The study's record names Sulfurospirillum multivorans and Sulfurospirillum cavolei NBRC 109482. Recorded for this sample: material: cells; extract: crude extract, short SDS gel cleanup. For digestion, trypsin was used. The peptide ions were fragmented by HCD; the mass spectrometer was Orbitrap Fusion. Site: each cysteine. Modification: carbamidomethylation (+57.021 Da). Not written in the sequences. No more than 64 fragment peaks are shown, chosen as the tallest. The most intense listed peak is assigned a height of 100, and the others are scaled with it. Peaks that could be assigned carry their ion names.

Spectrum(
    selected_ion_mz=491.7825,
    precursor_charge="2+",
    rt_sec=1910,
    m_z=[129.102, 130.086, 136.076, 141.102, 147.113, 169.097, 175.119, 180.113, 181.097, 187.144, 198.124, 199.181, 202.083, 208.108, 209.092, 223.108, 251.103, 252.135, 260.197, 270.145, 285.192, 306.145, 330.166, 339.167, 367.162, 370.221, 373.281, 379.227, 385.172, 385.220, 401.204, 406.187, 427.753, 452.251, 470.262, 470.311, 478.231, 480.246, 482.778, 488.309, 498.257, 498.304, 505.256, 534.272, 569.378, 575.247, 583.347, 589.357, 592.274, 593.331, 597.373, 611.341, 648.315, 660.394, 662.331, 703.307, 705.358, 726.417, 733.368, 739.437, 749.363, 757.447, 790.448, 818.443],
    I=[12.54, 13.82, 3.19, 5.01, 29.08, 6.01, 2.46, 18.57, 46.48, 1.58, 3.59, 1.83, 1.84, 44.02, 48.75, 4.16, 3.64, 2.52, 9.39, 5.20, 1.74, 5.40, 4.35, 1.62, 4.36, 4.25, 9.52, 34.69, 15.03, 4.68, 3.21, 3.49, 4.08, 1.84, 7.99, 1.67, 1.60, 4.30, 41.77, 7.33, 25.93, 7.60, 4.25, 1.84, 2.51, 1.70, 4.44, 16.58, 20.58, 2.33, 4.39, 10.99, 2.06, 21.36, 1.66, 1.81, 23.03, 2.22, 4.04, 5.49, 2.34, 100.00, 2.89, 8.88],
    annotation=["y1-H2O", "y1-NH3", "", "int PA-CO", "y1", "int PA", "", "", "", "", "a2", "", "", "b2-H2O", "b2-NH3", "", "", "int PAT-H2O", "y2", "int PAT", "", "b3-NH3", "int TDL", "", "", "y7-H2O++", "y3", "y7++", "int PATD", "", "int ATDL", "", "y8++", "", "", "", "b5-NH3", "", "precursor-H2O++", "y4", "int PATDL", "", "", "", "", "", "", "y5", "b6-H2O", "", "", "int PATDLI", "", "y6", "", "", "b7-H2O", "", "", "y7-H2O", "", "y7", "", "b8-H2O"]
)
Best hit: QPPATDLIK
Confidence in the match: near certain, 99%
Intensity explained: 77%
Bonds covered: 8 of 8
Neutral mass: 981.550 Da
Residues whose order the peaks leave open: none